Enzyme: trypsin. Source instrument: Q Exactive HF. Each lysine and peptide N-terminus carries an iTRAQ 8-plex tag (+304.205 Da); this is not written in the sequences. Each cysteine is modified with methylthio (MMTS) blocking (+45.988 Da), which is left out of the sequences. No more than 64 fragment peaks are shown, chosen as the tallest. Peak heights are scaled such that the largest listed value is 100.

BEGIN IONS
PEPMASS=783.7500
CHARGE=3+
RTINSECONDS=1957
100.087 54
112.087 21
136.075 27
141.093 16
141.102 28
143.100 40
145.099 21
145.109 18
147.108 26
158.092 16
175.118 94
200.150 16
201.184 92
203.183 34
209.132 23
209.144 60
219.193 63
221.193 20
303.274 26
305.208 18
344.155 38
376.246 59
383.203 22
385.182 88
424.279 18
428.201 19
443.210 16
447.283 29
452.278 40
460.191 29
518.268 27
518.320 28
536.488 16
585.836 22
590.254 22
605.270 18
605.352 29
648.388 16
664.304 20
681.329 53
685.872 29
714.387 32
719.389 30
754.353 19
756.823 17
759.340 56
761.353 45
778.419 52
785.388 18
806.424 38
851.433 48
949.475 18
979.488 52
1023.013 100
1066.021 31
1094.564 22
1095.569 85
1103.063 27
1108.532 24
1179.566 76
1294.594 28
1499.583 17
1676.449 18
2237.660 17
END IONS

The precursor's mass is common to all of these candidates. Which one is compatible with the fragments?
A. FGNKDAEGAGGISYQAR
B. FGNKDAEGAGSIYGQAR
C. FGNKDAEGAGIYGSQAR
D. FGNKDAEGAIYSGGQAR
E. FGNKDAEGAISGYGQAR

Answer: C (FGNKDAEGAGIYGSQAR). b and y ions matched in the spectrum: 12 for A, 12 for B, 14 for C, 11 for D and 11 for E.

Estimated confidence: almost certain
Peak annotations: 112.09 -> immonium R-NH3, 136.08 -> immonium Y, 158.09 -> y_1-NH3, 175.12 -> y_1, 344.16 -> internal GSQA, 424.28 -> a_1, 452.28 -> b_1, 518.27 -> y_5, 585.84 -> b_5 2+, 664.30 -> y_6-NH3, 681.33 -> y_6, 685.87 -> b_7 2+, 714.39 -> b_8 2+, 778.42 -> b_10 2+, 851.43 -> y_8, 949.48 -> y_16 2+, 979.49 -> y_10, 1108.53 -> y_11, 1179.57 -> y_12, 1294.59 -> y_13